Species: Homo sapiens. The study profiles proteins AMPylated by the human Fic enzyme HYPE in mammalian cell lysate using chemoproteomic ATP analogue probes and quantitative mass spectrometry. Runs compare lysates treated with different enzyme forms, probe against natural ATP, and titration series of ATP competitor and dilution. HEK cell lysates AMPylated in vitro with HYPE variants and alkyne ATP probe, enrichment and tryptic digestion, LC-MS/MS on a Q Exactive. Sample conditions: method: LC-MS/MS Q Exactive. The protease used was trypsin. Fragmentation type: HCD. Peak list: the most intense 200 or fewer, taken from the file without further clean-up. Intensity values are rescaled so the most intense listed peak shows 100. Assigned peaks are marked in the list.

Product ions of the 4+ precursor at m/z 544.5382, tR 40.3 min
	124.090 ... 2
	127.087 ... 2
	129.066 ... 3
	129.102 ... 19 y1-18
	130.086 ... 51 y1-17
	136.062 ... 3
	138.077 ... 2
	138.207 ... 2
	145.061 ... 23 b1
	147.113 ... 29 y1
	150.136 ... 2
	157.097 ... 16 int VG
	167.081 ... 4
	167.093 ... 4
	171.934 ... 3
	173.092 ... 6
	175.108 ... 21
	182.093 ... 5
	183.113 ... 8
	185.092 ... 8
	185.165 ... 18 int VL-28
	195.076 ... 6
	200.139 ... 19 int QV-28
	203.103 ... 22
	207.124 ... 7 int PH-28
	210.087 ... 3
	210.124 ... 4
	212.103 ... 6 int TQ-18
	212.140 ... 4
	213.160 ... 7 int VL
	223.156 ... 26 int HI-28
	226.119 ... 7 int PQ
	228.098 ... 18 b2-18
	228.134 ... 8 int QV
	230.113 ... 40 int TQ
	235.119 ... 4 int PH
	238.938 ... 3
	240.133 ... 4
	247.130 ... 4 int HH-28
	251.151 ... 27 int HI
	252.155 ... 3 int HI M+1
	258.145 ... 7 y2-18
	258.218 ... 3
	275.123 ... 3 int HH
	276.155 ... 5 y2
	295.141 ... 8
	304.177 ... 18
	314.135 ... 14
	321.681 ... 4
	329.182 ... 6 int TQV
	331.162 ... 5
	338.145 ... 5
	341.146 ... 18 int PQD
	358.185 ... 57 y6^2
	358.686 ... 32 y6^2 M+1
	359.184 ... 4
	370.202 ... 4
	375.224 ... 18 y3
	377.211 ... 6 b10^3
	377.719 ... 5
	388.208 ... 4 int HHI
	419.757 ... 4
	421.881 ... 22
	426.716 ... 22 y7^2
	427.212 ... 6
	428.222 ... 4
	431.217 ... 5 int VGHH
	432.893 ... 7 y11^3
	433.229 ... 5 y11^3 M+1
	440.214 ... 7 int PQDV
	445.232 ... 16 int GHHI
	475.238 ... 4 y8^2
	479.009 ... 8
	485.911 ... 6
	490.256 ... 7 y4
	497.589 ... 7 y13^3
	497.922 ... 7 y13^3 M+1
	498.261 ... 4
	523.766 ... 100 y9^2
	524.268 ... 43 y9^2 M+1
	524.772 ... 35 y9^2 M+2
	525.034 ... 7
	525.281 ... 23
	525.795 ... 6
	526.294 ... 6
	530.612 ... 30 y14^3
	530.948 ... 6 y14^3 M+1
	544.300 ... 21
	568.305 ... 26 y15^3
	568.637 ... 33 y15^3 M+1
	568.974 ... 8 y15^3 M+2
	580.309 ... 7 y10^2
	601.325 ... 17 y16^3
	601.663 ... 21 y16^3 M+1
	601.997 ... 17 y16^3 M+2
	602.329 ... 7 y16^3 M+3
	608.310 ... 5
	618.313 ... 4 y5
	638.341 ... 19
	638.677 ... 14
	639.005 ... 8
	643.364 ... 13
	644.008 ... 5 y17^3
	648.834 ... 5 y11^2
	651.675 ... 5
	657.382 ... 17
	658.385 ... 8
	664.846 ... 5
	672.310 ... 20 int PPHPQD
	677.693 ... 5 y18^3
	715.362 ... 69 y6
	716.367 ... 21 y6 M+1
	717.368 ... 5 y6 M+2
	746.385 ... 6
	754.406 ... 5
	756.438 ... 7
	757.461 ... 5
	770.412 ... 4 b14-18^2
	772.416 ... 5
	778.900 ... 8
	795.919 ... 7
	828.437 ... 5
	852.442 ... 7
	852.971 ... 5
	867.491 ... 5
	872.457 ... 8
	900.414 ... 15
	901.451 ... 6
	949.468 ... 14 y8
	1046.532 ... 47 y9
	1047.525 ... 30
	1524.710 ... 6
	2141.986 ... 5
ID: [+43.0058]-TTQVLVGHHIPPHPQDVEK (very high)
Mods: carbamylation on the N-terminus
Matched intensity: 68%
Source protein: Protein adenylyltransferase FICD (FICD, Q9BVA6)
Position in protein: 311-329
Species: Homo sapiens
Precursor neutral mass: 2174.124 Da
Residues the ladder does not order: G7-H8